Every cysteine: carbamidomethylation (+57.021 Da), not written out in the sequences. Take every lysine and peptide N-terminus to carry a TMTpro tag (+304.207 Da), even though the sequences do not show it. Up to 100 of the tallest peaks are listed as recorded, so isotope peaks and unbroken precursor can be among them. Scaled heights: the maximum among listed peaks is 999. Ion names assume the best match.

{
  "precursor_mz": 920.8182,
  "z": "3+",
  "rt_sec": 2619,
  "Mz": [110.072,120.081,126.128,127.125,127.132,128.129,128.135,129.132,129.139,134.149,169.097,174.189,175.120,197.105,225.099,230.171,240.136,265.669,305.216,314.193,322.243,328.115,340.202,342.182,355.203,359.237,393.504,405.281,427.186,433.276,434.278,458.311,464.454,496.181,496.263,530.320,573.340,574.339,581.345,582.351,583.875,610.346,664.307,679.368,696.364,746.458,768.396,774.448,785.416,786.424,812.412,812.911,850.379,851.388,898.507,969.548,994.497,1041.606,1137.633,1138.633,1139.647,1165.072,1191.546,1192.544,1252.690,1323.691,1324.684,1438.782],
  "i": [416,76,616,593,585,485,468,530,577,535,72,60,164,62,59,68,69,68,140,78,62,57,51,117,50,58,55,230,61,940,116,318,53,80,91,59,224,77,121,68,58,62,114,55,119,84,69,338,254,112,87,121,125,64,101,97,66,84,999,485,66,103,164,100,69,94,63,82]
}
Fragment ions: 175.120 = y1; 359.237 = y3; 458.311 = y4; 573.340 = y5; 785.416 = y7; 898.507 = y8; 969.548 = y9; 1137.633 = y11; 1323.691 = y13; 433.276 = b1; 530.320 = b2; 774.448 = b4; 1041.606 = b7; 812.412 = b13 2+; 768.396 = y7-NH3; 610.346 = b3-NH3; 405.281 = a1; 746.458 = a4; 169.097 = internal PA; 197.105 = internal SH-CO; 225.099 = internal SH; 240.136 = internal PAA; 328.115 = internal PDD; 342.182 = internal PPF; 427.186 = internal PDDV; 110.072 = Imm-H; 120.081 = Imm-F; 305.216 = cleaved tag; 126.128 = reporter ion; 127.125 = reporter ion; 127.132 = reporter ion; 128.129 = reporter ion; 128.135 = reporter ion; 129.132 = reporter ion; 129.139 = reporter ion; 134.149 = reporter ion; 434.278 = b1 isotope; 574.339 = y5 isotope; 786.424 = y7 isotope; 812.911 = b13 2+ isotope; 1138.633 = y11 isotope; 1324.684 = y13 isotope
Peptide matches:
1. QPPFPGLSHGDADPAALPDDVALR	high, 99%
Modifications: only the fixed ones; Molecular formula: C117[13C]7H191N31[15N]2O38; Mass error: +4.5 ppm; Source protein: Acyl-coenzyme A diphosphatase NUDT19 (Nudt19, P11930); Protein positions: 83-106; Organism: Mus musculus; Order taken from the database: P3-F4, P5-L7, S8-D11, A12-D13, P14-A15, P18-D19, A22-L23

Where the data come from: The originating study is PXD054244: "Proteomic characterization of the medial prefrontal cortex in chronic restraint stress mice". The origin of the sample is Mus musculus. Recorded for this sample: material: medial prefrontal cortex. Digestion of the proteins employed trypsin. Measurements were performed with Orbitrap Fusion Lumos as the instrument.